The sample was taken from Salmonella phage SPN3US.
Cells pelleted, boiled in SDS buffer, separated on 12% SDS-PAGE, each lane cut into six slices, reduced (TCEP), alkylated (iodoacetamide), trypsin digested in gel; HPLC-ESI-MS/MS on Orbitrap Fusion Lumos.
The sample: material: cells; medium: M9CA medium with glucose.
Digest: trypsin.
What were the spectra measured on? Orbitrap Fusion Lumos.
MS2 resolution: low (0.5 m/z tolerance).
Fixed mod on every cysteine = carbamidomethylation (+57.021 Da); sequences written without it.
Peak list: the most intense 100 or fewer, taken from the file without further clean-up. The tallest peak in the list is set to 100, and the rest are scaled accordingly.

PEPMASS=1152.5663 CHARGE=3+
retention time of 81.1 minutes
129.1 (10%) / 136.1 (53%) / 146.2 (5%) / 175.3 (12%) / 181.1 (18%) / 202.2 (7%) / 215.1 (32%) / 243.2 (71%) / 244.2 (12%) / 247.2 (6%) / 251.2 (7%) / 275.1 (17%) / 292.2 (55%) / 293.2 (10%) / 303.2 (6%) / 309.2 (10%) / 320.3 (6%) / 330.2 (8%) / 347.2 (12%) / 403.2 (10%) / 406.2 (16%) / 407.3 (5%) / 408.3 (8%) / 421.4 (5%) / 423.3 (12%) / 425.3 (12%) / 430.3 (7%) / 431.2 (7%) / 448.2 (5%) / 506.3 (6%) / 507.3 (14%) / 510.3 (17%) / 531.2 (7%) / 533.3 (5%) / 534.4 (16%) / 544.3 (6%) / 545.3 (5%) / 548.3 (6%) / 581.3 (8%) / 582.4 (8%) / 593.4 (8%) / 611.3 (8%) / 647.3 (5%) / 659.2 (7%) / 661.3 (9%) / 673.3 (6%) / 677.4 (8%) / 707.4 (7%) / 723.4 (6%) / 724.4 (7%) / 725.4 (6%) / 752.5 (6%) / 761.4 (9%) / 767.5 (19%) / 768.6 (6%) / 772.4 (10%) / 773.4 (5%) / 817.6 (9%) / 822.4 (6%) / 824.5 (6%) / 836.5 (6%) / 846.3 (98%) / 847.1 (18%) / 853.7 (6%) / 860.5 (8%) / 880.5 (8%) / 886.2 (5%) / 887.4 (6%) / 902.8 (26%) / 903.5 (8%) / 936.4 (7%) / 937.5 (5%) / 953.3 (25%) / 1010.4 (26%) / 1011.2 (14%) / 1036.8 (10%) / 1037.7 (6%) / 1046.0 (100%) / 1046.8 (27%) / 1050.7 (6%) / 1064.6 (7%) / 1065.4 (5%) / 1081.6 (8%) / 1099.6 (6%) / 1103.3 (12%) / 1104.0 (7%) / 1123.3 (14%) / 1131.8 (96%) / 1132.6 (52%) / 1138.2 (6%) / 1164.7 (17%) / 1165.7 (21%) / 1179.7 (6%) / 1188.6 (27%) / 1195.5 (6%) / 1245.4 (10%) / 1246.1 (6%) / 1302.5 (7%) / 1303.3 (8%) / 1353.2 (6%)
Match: LEYQW(+31.99)TNNIGDANTIGTRPDNGLLSVGVSYR
Assignment confidence: fairly high, 90%
PTMs: dioxidation on W5
Elemental formula: C149H231N43O52
Backbone bonds with an ion: 21 of 30
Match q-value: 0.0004
Residues whose order the peaks leave open: L1-E2, T6-N7, T17-D20, G22-L23, S25-V26, G27-V28, S29-Y30
Peaks accounted for: 175.3 y1; 425.3 y3; 581.3 y5; 767.5 y7; 880.5 y8; 1050.7 y10; 1164.7 y11; 817.6 y15^2+; 846.3 y16^2+; 902.8 y17^2+; 953.3 y18^2+; 1010.4 y19^2+; 1046.0 y20^2+; 1103.3 y21^2+; 1131.8 y22^2+; 1188.6 y23^2+; 1245.4 y24^2+; 243.2 b2; 406.2 b3; 534.4 b4; 752.5 b5; 1081.6 b8; 320.3 y2-18; 408.3 y3-17; 507.3 y4-17; 1036.8 y20-18^2+; 215.1 a2; 724.4 a5; 136.1 imm. Y; 768.6 y7 isotope